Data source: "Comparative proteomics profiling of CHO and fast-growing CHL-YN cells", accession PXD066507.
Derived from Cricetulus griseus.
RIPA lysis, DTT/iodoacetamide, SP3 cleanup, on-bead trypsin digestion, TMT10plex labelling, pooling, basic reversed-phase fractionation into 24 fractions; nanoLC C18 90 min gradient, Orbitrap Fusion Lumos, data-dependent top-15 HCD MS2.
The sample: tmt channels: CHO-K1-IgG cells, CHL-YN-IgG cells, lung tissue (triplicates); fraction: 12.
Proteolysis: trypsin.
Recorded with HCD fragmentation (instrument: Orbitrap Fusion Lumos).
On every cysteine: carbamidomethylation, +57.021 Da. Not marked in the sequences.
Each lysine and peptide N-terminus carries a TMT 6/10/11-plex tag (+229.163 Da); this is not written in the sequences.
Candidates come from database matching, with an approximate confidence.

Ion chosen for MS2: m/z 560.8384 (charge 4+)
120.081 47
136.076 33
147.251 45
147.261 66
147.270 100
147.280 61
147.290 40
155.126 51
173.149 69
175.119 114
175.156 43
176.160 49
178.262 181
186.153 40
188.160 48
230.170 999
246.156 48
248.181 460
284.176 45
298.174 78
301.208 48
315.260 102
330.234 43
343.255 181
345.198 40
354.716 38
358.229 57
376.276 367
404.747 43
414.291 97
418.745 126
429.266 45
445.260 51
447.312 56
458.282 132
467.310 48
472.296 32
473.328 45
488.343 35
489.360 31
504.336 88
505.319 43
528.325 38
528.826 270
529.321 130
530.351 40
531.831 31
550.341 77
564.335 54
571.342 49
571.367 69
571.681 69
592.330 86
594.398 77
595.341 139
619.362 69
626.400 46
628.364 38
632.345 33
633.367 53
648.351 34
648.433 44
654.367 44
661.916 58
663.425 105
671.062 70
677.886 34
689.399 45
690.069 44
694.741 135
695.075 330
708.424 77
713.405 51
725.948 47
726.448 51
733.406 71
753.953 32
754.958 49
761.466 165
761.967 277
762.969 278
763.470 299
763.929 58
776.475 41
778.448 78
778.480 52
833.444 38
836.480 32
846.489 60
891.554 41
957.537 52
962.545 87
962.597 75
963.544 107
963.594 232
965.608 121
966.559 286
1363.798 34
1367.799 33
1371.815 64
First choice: LADKYEEAKEK
Certainty: 0.90
Lower-ranked matches: -
Mods: only the fixed ones
Chemical formula: C90[13C]16H174N18[15N]4O29
Monoisotopic mass: 2239.3235 Da
Precursor mass error: +0.4 ppm
Bonds covered: 8 of 10
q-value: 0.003
Measured neutral mass: 2239.324 Da
Peak identities:
- 376.276: y1
- 505.319: y2
- 467.310: y4²⁺
- 531.831: y5²⁺
- 677.886: y7²⁺
- 571.342: y8³⁺
- 633.367: y10³⁺
- 343.255: b1
- 414.291: b2
- 529.321: b3
- 654.367: b7²⁺
- 315.260: a1
- 136.076: Imm-Y
- 230.170: intact tag
- 571.681: y8³⁺ iso1